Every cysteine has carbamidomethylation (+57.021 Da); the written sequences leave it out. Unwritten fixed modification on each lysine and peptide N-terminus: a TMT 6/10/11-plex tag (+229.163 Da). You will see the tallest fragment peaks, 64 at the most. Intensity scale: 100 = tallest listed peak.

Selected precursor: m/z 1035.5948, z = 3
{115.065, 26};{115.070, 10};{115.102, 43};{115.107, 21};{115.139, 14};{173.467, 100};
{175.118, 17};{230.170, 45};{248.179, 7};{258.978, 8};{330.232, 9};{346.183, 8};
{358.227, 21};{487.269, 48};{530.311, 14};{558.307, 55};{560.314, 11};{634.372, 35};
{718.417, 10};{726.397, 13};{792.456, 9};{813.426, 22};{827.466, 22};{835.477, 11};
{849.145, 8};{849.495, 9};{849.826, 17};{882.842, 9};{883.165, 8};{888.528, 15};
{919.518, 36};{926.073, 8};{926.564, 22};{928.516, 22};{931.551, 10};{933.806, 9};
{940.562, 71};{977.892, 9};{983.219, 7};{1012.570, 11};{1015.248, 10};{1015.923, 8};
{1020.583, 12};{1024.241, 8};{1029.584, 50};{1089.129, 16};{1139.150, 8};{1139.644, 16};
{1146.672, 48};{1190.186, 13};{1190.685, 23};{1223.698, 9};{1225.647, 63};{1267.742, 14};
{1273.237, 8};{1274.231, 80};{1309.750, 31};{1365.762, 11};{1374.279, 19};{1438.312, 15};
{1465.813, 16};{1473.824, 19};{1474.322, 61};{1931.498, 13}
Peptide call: QEAPASPKPASKPAETPAVTLGNR
Posterior probability: 99%
Mods: only the fixed ones
Chemical formula: C128[13C]12H233N34[15N]3O41
Monoisotopic mass: 3103.7598 Da
Cleavages seen: 14 of 23
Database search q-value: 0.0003
Residues whose order the peaks leave open: P4-A5, P7-K8, P9-A10, S11-K12, P13-E15, P17-A18, T20-L21, G22-N23
Annotated peaks:
y1: 175.118
cleaved tag: 230.170
a1: 330.232
y3: 346.183
b1: 358.227
b2: 487.269
a3: 530.311
b3: 558.307
y5: 560.314
b8^2+: 634.372
b10^2+: 718.417
b5: 726.397
b6: 813.426
y8: 827.466
y14^2+: 835.477
y21^3+: 849.826
y16^2+: 919.518
y9: 928.516
b12-H2O^2+: 931.551
b12^2+: 940.562
parent-H2O^3+: 1029.584
b15^2+: 1089.129
b16^2+: 1139.644
y18^2+: 1146.672
y19^2+: 1190.186
y19^2+ isotope: 1190.685
b18^2+: 1223.698
y12: 1225.647
b8: 1267.742
b19^2+: 1273.237
y21^2+: 1274.231
y22^2+: 1309.750
y23-NH3^2+: 1365.762
y23^2+: 1374.279
b23^2+: 1465.813

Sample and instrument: Sample species: Thermochaetoides thermophila. The study asks how the thermophilic fungus Chaetomium thermophilum adapts to high temperature. Mycelia grown for 3 days at the minimum, optimum and maximum growth temperatures (30, 50 and 55 °C) were compared by TMT-labelled quantitative proteomics and HILIC-enriched N-glycoproteomics. Recorded for this sample: strain: CGMCC 3.17990; material: mycelium; medium: CCM medium; time: 3 days growth; temperature: 30, 50 and 55 °C mixed in one TMT set; fraction: 11. The peptides result from digestion with trypsin. The mass spectrometer used was Q Exactive Plus, with HCD as the fragmentation method.